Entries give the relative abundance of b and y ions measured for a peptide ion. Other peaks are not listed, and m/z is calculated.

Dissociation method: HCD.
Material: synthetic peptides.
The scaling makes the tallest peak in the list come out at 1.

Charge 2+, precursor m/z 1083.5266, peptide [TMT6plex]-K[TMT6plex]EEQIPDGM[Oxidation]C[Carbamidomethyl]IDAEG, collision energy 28
504.230|0.010 y5
587.428|0.060 b1
649.871|0.560 b7(2+)
664.261|0.060 y6
678.382|0.050 b8(2+)
716.471|0.060 b2
751.900|0.090 b9(2+)
831.915|0.270 b10(2+)
845.513|0.100 b3
868.318|0.090 y8
888.457|0.330 b11(2+)
945.971|0.890 b12(2+)
973.572|0.290 b4
981.489|0.410 b13(2+)
1046.011|0.560 b14(2+)
1080.397|0.410 y10
1086.656|1.000 b5
1193.481|0.030 y11
1298.736|0.300 b7
1355.757|0.020 b8
1502.792|0.030 b9

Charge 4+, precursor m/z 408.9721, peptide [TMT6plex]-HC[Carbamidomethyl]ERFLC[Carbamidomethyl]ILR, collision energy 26
175.119|0.370 y1
184.118|0.510 b1(2+)
201.147|0.020 y3(2+)
264.134|0.040 b2(2+)
271.473|0.090 b4(3+)
281.163|0.060 y4(2+)
288.203|1.000 y2
320.495|0.170 b5(3+)
328.655|0.020 b3(2+)
358.190|0.100 b6(3+)
367.229|0.340 b1
401.287|0.720 y3
406.705|0.300 b4(2+)
411.534|0.150 b7(3+)
422.886|0.100 y9(3+)
480.240|0.380 b5(2+)
489.289|0.180 y7(2+)
536.782|0.760 b6(2+)
553.811|0.330 y8(2+)
561.318|0.430 y4
616.797|0.620 b7(2+)
633.826|0.840 y9(2+)
673.339|0.060 b8(2+)
674.402|0.040 y5
821.470|0.030 y6

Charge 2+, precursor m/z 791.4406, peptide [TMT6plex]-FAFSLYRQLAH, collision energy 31
156.077|1.000 y1
227.114|0.290 y2
340.198|0.060 y3
377.239|0.520 b1
448.276|0.390 b2
468.257|0.050 y4
557.816|0.180 b7(2+)
595.344|0.190 b3
621.845|0.190 b8(2+)
624.358|0.070 y5
678.387|0.400 b9(2+)
682.376|0.160 b4
713.906|0.880 b10(2+)
787.421|0.110 y6
795.460|0.260 b5
900.505|0.090 y7
958.524|0.120 b6
987.537|0.180 y8
1114.625|0.070 b7
1134.605|0.220 y9
1205.643|0.360 y10
1355.767|0.080 b9
1426.804|0.520 b10

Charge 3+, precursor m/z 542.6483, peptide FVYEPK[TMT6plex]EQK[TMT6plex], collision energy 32
247.144|0.200 b2
376.276|0.130 y1
410.207|0.060 b3
495.821|0.030 y4(2+)
504.334|0.060 y2
539.250|0.010 b4
544.347|1.000 y5(2+)
608.869|0.180 y6(2+)
633.377|0.040 y3
690.400|0.510 y7(2+)
739.935|0.030 y8(2+)

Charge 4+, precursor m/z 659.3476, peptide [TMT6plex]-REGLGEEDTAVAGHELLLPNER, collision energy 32
175.119|0.060 y1
436.245|0.030 b6(2+)
500.767|0.020 b7(2+)
515.257|0.380 y4
551.279|0.340 b14(3+)
558.280|0.120 b8(2+)
560.809|0.090 y9(2+)
588.636|0.020 y16(3+)
589.320|0.030 y10(2+)
594.294|1.000 b15(3+)
608.804|0.060 b9(2+)
624.838|0.030 y11(2+)
628.341|0.260 y5
631.988|0.510 b16(3+)
644.323|0.270 b10(2+)
669.683|0.180 b17(3+)
674.373|0.010 y12(2+)
693.857|0.190 b11(2+)
707.378|0.030 b18(3+)
729.375|0.160 b12(2+)
741.425|0.290 y6
742.441|0.100 b5
757.886|0.500 b13(2+)
760.415|0.020 y14(2+)
826.416|0.040 b14(2+)
854.509|0.230 y7
890.937|0.020 b15(2+)
983.552|0.150 y8
1120.611|0.010 y9
1177.632|0.010 y10